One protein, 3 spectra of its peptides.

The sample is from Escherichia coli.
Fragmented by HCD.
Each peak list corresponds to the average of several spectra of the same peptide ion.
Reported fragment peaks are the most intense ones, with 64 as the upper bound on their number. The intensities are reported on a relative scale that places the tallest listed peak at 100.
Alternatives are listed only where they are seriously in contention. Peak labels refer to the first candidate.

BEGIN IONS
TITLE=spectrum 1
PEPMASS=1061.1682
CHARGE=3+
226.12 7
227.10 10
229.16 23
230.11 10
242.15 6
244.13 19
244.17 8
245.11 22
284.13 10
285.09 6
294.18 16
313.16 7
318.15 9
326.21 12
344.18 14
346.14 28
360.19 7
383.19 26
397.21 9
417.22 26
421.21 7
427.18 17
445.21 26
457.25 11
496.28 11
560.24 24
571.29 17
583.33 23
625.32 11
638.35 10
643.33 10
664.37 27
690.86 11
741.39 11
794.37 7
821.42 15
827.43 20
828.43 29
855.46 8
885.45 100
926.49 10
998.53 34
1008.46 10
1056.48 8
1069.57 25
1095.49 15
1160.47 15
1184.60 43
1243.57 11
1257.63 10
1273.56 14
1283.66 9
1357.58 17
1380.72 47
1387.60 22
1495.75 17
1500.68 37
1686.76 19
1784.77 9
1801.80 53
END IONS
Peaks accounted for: 226.12 = GSV-H2O internal, 242.15 = AIG internal, 244.13 = GSV internal, 294.18 = y(2), 318.15 = a(3), 346.14 = b(3), 383.19 = PVDA internal, 417.22 = a(4), 427.18 = DPVD internal, 445.21 = b(4), 457.25 = y(3), 496.28 = PVDAI internal, 560.24 = b(5), 571.29 = y(4), 690.86 = y(13)^2+, 741.39 = y(6), 828.43 = y(7), 885.45 = y(8), 998.53 = y(9), 1069.57 = y(10), 1160.47 = b(11), 1184.60 = y(11), 1273.56 = b(12), 1283.66 = y(12), 1380.72 = y(13), 1387.60 = b(13), 1495.75 = y(14), 1500.68 = b(14), 1686.76 = b(15), 1784.77 = b(16)-NH3, 1801.80 = b(16)
Best match: Q[-17.0265]YAVDFSGDGHINLWDPVDAIGSVANYFK, near certain

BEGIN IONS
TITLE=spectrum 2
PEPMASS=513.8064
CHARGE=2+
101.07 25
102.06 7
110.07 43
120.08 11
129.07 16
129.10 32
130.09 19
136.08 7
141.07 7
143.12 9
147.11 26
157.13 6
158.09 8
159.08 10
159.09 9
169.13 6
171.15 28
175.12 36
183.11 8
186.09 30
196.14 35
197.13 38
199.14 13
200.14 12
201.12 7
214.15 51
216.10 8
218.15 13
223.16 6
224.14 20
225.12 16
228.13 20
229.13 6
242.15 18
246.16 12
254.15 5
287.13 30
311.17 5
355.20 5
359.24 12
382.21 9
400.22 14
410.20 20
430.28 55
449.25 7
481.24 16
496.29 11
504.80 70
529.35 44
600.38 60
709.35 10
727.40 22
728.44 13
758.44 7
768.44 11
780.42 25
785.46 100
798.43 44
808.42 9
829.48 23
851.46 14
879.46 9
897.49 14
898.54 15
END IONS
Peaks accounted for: 101.07 = a(1), 158.09 = y(1)-NH3, 175.12 = y(1), 186.09 = GQ internal, 214.15 = a(2), 224.14 = b(2)-H2O, 225.12 = b(2)-NH3, 229.13 = y(2)-NH3, 242.15 = b(2), 246.16 = y(2), 359.24 = y(3), 410.20 = b(4)-NH3, 430.28 = y(4), 481.24 = b(5)-NH3, 504.80 = precursor-H2O^2+, 529.35 = y(5), 600.38 = y(6), 728.44 = y(7), 768.44 = y(8)-NH3, 785.46 = y(8), 898.54 = y(9)
Best match: QLGQAVALAR, near certain

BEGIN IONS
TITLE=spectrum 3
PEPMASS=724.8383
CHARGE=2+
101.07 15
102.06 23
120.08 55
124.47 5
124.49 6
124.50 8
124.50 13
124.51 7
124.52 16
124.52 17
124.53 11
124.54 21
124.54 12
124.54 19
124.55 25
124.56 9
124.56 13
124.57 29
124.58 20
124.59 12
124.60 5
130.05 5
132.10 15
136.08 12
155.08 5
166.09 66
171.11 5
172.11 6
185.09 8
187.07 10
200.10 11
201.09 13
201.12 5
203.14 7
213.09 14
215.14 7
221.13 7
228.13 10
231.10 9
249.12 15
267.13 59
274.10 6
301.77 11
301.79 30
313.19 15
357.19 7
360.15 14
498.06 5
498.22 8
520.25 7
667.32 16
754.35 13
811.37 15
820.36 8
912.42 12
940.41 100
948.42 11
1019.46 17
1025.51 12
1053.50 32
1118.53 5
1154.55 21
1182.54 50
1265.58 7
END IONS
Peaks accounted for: 102.06 = Imm-E, 120.08 = Imm-F, 136.08 = Imm-Y, 166.09 = y(1), 187.07 = GE internal, 201.09 = AE internal, 213.09 = ET-H2O internal, 231.10 = ET internal, 249.12 = y(2)-H2O, 267.13 = y(2), 274.10 = SGE internal, 357.19 = b(3), 520.25 = b(4), 667.32 = b(5), 754.35 = b(6), 811.37 = b(7), 912.42 = a(8), 940.41 = b(8), 1025.51 = a(9), 1053.50 = b(9), 1154.55 = a(10), 1182.54 = b(10), 1265.58 = b(11)-H2O
Best match: RAEYFSGELETF, near certain

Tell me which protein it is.
Membrane-bound lytic murein transglycosylase B (mltB, P41052).

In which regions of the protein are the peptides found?
RAEYFSGELETF (188-199), QYAVDFSGDGHINLWDPVDAIGSVANYFK (233-261), QLGQAVALAR (350-359).

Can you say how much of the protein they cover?
14% of the sequence (51 out of 361 residues).